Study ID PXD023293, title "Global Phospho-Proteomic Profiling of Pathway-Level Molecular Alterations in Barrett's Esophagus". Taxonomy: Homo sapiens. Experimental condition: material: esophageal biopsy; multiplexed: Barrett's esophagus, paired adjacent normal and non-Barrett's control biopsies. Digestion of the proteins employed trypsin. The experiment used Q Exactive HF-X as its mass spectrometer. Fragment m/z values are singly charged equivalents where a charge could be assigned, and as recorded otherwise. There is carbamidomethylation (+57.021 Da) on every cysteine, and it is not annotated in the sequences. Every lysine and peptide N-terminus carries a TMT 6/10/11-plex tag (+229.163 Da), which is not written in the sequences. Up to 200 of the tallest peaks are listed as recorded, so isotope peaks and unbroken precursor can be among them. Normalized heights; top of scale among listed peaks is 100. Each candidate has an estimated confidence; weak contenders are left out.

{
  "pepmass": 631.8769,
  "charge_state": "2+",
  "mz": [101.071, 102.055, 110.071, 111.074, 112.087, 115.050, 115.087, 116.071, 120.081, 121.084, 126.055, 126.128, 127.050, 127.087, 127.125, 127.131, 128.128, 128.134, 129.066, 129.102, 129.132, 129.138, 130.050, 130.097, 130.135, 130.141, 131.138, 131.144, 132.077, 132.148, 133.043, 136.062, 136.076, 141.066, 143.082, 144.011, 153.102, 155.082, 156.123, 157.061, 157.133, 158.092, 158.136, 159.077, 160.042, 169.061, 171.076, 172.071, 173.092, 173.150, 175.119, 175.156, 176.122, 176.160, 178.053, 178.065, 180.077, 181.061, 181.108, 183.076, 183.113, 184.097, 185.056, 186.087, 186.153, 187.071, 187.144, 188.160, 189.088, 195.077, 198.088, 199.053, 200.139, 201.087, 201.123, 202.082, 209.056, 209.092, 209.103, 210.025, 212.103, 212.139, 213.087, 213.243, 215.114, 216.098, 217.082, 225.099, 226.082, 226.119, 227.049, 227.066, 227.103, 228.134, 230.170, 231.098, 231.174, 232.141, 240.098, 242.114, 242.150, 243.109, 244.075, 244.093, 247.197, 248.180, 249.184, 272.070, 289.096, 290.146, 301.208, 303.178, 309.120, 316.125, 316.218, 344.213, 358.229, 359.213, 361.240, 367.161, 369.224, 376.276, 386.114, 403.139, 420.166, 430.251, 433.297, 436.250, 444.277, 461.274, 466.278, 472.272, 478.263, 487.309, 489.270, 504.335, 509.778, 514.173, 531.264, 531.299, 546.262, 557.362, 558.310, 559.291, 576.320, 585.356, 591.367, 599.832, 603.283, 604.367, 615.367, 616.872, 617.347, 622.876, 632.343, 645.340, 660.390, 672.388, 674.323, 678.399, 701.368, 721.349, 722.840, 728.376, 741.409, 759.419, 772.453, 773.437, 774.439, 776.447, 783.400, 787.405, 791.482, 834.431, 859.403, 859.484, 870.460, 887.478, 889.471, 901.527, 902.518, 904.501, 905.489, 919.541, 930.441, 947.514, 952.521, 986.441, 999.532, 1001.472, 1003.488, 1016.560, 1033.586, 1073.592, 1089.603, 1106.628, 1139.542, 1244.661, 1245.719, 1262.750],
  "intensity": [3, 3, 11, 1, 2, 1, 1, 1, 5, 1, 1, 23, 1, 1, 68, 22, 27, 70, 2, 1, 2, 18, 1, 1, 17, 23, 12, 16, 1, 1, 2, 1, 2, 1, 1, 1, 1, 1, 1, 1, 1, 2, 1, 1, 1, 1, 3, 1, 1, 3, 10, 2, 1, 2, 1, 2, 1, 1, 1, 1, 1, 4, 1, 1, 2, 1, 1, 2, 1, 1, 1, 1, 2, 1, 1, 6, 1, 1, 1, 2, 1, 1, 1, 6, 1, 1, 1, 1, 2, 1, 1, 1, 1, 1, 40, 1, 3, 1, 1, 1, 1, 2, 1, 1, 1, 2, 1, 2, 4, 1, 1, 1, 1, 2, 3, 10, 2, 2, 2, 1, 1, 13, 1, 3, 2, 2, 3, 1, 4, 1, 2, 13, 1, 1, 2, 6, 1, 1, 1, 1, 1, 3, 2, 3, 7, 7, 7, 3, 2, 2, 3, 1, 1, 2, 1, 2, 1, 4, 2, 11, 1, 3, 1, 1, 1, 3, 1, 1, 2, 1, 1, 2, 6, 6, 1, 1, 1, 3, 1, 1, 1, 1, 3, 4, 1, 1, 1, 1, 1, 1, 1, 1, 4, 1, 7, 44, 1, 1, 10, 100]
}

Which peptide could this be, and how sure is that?
NQLSSQK (prob. 0.99)

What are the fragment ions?
1262.750 p
128.134 reporter ion
127.125 reporter ion
230.170 tag ion
128.128 reporter ion
130.141 reporter ion
126.128 reporter ion
127.131 reporter ion
129.138 reporter ion
130.135 reporter ion
131.144 reporter ion
472.272 b2
376.276 y1
131.138 reporter ion
678.399 y4
344.213 b1
585.356 b3
591.367 y3
504.335 y2
791.482 y5
444.277 a2
672.388 b4
919.541 y6
887.478 b6
759.419 b5
557.362 a3
101.071 imm Q
231.174 tag ion isotope
316.218 a1
129.132 reporter ion
622.876 p-H2O^2+
902.518 y6-NH3
859.484 a6
741.409 b5-H2O
660.390 y4-H2O
487.309 y2-NH3
870.460 b6-NH3
132.148 reporter ion isotope
901.527 y6-H2O